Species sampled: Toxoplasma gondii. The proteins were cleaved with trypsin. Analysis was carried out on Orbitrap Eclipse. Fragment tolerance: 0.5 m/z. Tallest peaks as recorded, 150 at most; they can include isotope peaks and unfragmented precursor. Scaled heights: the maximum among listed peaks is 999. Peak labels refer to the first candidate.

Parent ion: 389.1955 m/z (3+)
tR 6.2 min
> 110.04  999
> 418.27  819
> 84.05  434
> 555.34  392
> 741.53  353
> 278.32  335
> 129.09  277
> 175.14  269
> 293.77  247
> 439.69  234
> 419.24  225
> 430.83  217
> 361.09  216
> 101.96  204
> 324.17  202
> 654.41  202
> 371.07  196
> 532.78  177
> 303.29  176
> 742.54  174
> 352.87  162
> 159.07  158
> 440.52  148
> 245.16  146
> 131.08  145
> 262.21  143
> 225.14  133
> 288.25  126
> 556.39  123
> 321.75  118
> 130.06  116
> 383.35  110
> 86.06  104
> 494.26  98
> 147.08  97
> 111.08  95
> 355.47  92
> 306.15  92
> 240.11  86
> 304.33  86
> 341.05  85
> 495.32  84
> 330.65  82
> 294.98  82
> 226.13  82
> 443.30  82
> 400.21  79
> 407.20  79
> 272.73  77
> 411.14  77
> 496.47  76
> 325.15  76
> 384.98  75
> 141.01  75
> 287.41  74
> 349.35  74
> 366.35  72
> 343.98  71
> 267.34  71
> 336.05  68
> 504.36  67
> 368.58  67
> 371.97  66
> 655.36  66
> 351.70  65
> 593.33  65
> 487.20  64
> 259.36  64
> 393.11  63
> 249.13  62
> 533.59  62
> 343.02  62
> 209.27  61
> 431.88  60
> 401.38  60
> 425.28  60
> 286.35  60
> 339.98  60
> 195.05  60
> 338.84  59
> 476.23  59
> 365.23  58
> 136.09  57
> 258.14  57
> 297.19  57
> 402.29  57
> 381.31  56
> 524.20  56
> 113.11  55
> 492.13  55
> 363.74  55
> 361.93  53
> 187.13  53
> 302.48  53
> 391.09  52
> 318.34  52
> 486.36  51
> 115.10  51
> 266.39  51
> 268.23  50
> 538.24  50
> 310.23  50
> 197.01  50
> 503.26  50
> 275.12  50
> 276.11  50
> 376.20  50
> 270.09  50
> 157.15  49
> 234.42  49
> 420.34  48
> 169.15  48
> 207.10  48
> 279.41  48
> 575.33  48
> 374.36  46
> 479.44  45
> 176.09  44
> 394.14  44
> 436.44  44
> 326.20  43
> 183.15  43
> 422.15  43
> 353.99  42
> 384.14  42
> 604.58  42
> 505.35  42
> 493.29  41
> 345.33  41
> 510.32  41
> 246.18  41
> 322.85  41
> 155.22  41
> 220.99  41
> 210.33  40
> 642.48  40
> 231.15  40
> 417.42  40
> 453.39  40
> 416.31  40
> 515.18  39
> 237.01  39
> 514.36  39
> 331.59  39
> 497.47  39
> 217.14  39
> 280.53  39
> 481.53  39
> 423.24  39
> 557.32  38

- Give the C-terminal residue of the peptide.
  Arginine, written R.

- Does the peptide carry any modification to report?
  Nope.

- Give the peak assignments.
  175.14 is y1+; 262.21 is y2+; 418.27 is y4+; 555.34 is y5+; 278.32 is y5++; 654.41 is y6+; 741.53 is y7+; 439.69 is y8++; 532.78 is y10++; 159.07 is b2+; 425.28 is b4+; 306.15 is b6++; 245.16 is y2-NH3+; 494.26 is b5-H2O+; 131.08 is a2+; 383.35 is prec-H2O+++; 110.04 is immonium H; 419.24 is y4+ isotope; 556.39 is y5+ isotope; 655.36 is y6+ isotope; 742.54 is y7+ isotope

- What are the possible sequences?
  TGEHSVHGVSR [0.99]